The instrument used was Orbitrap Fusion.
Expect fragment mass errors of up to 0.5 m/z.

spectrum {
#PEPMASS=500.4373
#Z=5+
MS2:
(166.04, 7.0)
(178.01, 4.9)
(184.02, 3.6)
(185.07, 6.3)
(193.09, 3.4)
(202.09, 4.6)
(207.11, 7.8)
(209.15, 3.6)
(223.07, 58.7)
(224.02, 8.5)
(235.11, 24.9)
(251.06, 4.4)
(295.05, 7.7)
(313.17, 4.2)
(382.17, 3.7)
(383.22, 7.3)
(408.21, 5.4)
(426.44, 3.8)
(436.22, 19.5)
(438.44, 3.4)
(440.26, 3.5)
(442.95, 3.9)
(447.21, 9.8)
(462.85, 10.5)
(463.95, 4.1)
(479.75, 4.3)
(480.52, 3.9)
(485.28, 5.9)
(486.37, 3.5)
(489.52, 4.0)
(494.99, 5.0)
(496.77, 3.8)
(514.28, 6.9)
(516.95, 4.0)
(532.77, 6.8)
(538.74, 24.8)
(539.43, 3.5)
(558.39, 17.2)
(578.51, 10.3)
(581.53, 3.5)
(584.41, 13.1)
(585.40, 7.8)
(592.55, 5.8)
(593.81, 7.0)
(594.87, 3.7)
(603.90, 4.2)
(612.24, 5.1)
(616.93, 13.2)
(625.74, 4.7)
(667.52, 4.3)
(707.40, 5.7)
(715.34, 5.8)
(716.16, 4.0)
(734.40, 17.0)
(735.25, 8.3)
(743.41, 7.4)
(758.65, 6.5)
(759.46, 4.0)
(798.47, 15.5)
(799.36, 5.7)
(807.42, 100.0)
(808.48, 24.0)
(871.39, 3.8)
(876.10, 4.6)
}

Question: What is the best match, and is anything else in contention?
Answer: SYQGGSAPHPSGR[Label:13C(6)15N(4)]PTHHGYSQNR[Label:13C(6)15N(4)]
Probability: 0.99

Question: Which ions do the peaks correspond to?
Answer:
- y1, 185.07
- a2, 223.07
- b2, 251.06
- b4, 436.22
- y4, 514.28
- y14^3, 538.74
- y15^3, 584.41
- y16^3, 616.93
- y12^2, 715.34
- y6, 734.40
- y6 iso1, 735.25
- y14-H2O^2 or y22-H2O^3, 798.47
- y14^2, 807.42
- y7, 871.39
- y15^2, 876.10

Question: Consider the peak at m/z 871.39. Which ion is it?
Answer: m/z 871.39 corresponds to y7, i.e. the last 7 residues (HGYSQNR), charge 1+.

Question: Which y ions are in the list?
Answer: y1, y4, y6, y7, y12, y14, y15 and y16.

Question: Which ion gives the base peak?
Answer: What appears at m/z 807.42 is y14^2, namely the last 14 residues (PSGRPTHHGYSQNR), charge 2+.

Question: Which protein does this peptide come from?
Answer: CBP80/20-dependent translation initiation factor (CTIF, O43310), residues 226 to 248.